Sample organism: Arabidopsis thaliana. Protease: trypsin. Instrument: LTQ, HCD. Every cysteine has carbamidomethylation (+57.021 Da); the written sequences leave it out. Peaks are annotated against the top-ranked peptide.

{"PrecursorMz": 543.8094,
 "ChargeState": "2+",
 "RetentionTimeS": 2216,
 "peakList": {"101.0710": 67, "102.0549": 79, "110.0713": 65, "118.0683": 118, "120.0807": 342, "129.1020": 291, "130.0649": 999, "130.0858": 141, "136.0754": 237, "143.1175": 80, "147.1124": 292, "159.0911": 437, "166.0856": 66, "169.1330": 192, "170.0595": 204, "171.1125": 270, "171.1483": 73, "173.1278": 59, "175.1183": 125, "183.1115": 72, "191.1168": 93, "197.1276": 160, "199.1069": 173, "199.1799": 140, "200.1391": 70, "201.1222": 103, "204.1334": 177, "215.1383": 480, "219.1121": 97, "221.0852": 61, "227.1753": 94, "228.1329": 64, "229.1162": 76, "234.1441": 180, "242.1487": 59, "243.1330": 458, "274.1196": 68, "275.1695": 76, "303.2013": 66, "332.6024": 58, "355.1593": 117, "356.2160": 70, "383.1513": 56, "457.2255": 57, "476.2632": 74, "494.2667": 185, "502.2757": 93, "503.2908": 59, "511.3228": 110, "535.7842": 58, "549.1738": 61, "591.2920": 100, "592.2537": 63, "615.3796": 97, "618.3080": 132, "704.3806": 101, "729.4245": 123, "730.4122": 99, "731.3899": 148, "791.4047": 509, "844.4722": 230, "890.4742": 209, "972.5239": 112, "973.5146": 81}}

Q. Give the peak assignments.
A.
* 147.1124 = y1 +K
* 275.1695 = y2 +Q
* 618.3080 = y5 +DDL
* 731.3899 = y6 +I
* 844.4722 = y7 +L
* 973.5146 = y8 +E
* 243.1330 = b2 +LE
* 356.2160 = b3 +L
* 129.1020 = y1-H2O
* 130.0858 = y1-NH3
* 215.1383 = a2
* 457.2255 = int(LIDD)
* 101.0710 = imm(Q)
* 102.0549 = imm(E)

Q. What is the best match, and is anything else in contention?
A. LELIDDLQK
Match confidence: 90%
Other possibilities: none in contention
Further peaks fit a co-eluting peptide: TPVSLDMLGR (2+, m/z 544.79): y1 175.1183, b2 199.1069, y4 476.2632, y5 591.2920, y7 791.4047, y8 890.4742